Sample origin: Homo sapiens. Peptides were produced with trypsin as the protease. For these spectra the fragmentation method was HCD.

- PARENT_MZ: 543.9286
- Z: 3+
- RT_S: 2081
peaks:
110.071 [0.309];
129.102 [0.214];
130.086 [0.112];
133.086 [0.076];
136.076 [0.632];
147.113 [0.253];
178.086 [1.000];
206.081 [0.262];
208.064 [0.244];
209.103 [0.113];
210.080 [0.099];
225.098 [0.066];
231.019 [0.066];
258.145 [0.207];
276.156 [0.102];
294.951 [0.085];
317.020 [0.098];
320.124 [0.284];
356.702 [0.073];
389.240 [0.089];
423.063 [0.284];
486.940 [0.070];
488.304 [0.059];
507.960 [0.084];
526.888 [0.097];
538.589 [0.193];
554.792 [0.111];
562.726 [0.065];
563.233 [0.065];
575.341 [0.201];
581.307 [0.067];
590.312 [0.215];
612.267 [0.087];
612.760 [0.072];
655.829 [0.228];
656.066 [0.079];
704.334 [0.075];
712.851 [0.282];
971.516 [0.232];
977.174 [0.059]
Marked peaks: 147.113 [y1 +K]; 276.156 [y2 +E]; 389.240 [y3 +I]; 488.304 [y4 +V]; 575.341 [y5 +S]; 356.702 [y6 2+ +H]; 971.516 [y9 +SAT]; 554.792 [y10 2+ +H]; 590.312 [y11 2+ +A]; 655.829 [y12 2+ +M]; 712.851 [y13 2+ +N]; 206.081 [b1 +[Acetyl]-Y]; 320.124 [b2 +N]; 129.102 [y1-H2O]; 130.086 [y1-NH3]; 258.145 [y2-H2O]; 581.307 [y11-H2O 2+]; 704.334 [y13-NH3 2+]; 612.267 [b11-H2O 2+]; 612.760 [b11-NH3 2+]; 178.086 [a1]; 209.103 [internal-AH]; 225.098 [internal-HS]; 110.071 [immonium H]; 136.076 [immonium Y]
Putative peptide: [Acetyl]-YNMAHSATHSVIEK (secure)
Calculated mass: 1628.7617 Da
Share of listed intensity explained: 76%
Bonds covered: 11 of 13
From protein: Putative nuclease HARBI1 (HARBI1, Q96MB7)
Residues: 249-262
Protein's organism: Homo sapiens
Precursor neutral mass: 1628.764 Da